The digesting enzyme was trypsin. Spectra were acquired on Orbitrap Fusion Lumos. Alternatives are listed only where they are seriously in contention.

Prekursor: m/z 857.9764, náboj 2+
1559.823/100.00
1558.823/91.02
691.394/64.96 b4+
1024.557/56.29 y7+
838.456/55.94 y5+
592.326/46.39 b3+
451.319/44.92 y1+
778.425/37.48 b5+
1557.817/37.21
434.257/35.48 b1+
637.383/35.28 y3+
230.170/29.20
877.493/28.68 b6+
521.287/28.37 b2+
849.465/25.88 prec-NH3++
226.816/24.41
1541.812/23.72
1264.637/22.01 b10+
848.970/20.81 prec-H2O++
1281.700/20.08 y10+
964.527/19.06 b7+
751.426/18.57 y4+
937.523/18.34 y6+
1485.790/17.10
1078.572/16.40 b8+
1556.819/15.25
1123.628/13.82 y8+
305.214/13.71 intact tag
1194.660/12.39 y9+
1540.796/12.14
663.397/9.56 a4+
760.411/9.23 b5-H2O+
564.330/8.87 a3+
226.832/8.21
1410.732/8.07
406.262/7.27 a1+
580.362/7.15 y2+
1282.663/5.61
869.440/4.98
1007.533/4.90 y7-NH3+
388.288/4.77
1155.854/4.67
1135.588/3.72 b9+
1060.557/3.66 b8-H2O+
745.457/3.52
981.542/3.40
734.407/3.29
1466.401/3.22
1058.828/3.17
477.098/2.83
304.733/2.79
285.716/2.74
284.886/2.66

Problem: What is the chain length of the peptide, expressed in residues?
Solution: Residues: 11.

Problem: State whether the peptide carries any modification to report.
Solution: Yes. On the peptide: a TMTpro tag on the N-terminus, deamidation on Q10 and a TMTpro tag on K11.

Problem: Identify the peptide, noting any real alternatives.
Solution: [+304.2071]-ESAVSVSNGQ[+0.9840]K[+304.2071]
Match confidence: secure

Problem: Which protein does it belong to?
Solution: Serine protease, subtilase family (Bd2269, Q6MKV8), residues 345 to 355.

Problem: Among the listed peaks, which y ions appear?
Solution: y1, y2, y3, y4, y5, y6, y7, y8, y9 and y10.

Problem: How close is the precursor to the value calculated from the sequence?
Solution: Theoretical m/z 857.9770; mass error -0.7 ppm.

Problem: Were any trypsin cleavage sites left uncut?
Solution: Missed cleavages: none.